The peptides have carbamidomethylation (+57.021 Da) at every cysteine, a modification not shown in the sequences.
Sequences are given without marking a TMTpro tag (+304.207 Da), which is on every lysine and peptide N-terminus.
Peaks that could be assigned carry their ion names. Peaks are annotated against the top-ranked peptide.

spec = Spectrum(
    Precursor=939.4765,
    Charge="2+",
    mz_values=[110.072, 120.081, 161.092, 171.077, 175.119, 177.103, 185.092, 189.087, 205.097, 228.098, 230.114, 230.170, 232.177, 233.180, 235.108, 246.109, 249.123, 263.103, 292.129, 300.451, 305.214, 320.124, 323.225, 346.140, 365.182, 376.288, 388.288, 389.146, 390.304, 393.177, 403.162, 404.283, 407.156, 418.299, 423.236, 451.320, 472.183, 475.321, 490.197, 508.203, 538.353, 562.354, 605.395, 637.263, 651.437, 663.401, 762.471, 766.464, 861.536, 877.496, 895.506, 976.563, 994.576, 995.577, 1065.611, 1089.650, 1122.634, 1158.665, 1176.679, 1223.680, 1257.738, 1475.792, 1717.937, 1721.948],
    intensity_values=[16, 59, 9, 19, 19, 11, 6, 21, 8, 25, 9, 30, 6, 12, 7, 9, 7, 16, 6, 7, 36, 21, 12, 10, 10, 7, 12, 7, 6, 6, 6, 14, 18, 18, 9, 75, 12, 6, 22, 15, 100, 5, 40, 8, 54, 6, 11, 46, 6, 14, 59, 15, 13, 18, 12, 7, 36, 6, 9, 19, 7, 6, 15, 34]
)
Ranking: no confident match
Measured neutral mass: 1876.938 Da

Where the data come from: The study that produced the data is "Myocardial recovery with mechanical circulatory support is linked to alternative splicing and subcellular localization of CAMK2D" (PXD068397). The sample was obtained from Homo sapiens. Digest: trypsin. Mass spectrometer used: Q Exactive HF-X. The peak lists were processed by MaxQuant, which moves fragments of known charge to their 1+ m/z.